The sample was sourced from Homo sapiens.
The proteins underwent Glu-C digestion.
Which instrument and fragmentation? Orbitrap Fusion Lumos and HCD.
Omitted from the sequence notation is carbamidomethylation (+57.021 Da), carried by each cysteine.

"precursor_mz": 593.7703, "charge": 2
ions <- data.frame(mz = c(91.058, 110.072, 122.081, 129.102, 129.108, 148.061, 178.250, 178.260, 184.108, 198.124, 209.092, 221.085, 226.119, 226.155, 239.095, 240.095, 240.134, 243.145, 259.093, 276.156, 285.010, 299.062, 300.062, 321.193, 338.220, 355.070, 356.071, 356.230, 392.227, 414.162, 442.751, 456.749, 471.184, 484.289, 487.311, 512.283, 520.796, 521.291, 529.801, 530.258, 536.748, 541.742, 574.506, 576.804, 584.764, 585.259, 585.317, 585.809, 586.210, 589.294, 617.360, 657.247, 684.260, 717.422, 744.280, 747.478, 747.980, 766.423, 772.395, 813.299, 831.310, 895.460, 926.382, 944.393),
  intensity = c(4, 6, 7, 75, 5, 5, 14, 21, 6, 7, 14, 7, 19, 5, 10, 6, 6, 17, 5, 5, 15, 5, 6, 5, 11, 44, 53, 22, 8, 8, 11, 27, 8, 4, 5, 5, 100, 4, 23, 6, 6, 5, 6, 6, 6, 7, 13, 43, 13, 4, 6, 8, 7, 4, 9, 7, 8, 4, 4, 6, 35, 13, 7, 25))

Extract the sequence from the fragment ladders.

For precursor m/z 593.7703 and charge 2+: neutral mass 1185.526 Da.

Beginning at water plus a proton (19.018), read the y ions from the C-terminus:
y1 148.061: +129.043 = E
y3 414.162: +266.101 = perhaps E + H (order unknown)
y4 471.184: +57.022 = G
y5 586.210: +115.026 = perhaps D
y6 657.247: +71.037 = A
y7 744.280: +87.033 = S
y8 831.310: +87.030 = S
y9 944.393: +113.083 = L/I
MH+ exceeds the last y ion by 242.14, corresponding to perhaps E + L/I, or K + N (order unknown)

The b-ion series, read from the N-terminus, with a start of 1.007 (one proton):
b2 243.145: +242.138 = perhaps E + L/I, or K + N (order unknown)
b3 356.230: +113.085 = L/I

Sequence with mass gaps: (242.138 Da)LSSA(115.026 Da)G(266.101 Da)E. Read L as L or I.

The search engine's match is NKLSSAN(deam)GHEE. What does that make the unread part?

242.138: NK, 242.138 by calculation
115.026: N(deam), 115.027 by calculation
266.101: HE, 266.102 by calculation
Its calculated mass is 1185.526 Da, and the precursor gives 1185.526.

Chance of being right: 98%
Annotation: 110.07 (imm(H)) | 148.06 (y1) | 226.12 (b2-NH3) | 243.15 (b2) | 259.09 (y2-H2O) | 338.22 (b3-H2O) | 356.23 (b3) | 414.16 (y3) | 471.18 (y4) | 512.28 (b5-H2O) | 536.75 (y10(2+)) | 584.76 (parent-H2O(2+)) | 585.26 (parent-NH3(2+)) | 586.21 (y5) | 657.25 (y6) | 744.28 (y7) | 813.30 (y8-H2O) | 831.31 (y8) | 926.38 (y9-H2O) | 944.39 (y9)